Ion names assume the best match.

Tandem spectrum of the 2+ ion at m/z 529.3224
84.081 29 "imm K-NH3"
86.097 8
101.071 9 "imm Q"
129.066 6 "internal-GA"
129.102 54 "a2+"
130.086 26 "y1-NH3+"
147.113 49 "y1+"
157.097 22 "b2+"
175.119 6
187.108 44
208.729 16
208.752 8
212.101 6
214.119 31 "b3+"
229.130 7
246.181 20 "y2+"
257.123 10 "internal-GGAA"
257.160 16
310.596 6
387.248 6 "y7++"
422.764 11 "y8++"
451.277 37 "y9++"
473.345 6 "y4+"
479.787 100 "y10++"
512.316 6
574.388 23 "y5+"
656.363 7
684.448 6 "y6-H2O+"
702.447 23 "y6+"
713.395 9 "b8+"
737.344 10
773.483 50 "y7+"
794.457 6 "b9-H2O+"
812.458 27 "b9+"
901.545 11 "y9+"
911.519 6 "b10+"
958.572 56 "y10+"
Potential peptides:
  VGGAAQTKVVK	confident, 99%
Modified residues: none; Elemental formula: C46H84N14O14; Error: +1.0 ppm; Bond coverage: 10 of 10; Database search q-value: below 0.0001; Observed mass: 1056.630 Da

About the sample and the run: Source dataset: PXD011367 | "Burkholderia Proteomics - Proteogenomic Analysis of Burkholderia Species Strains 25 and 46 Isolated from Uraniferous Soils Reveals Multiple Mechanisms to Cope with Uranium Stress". Organism: Burkholderia sp. H5.7(2011). Digested with trypsin. Tandem mass spectra were obtained on Q Exactive.